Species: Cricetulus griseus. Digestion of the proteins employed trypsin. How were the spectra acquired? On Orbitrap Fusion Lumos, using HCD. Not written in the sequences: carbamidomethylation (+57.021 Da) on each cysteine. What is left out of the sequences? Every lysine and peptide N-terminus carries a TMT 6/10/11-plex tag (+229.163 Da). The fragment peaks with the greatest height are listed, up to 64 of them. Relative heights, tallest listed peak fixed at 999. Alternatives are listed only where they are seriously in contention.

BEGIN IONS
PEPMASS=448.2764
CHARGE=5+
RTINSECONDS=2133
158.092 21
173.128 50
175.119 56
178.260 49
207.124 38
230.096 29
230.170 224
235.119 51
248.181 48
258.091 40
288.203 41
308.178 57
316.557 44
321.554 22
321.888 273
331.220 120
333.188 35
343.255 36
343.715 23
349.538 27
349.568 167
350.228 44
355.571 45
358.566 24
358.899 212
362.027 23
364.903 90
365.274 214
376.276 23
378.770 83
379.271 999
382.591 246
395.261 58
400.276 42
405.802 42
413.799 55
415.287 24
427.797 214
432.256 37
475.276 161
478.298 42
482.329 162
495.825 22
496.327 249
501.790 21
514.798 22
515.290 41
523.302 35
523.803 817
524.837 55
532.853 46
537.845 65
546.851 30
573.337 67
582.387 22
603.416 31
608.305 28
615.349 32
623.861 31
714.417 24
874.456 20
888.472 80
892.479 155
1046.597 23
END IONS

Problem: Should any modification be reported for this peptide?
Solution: No, there is none to report.

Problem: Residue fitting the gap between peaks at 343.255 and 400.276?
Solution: That is a gap of 57.021, so it matches glycine (G) (residue mass 57.021).

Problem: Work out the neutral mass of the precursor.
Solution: The m/z less the proton mass (1.00728), all multiplied by 5, is 2236.346 Da.

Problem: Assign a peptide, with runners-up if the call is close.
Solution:
1. IGKPHTVPCKVTGR	near certain

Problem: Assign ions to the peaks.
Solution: y1 175.12, y3 333.19, y4 432.26, y5^2 395.26, y6^2 475.28, y7 1046.60, y7^2 523.80, y7^3 349.54, y8^2 573.34, y9^2 623.86, b1 343.26, b2 400.28, b3^2 379.27, b4^2 427.80, b5^2 496.33, b5^3 331.22, b6^2 546.85, b6^3 364.90, y1-17 158.09, y7-18^2 514.80, y7-17^2 515.29, y9-17^2 615.35, b6-18^2 537.85, int PH-28 207.12, int PC-28 230.10, int PH 235.12, int PC 258.09, int GK 415.29, int VPCK 714.42, intact tag 230.17

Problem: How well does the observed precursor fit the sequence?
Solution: Calculated m/z: 448.2762; error: +0.4 ppm.

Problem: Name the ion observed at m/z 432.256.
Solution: The ion at m/z 432.256 is y4, corresponding to the last 4 residues (VTGR), charge 1+.

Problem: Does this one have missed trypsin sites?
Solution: The missed-cleavage count is 1, with no cut after K10.

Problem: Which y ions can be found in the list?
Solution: y1, y3, y4, y5, y6, y7, y8 and y9.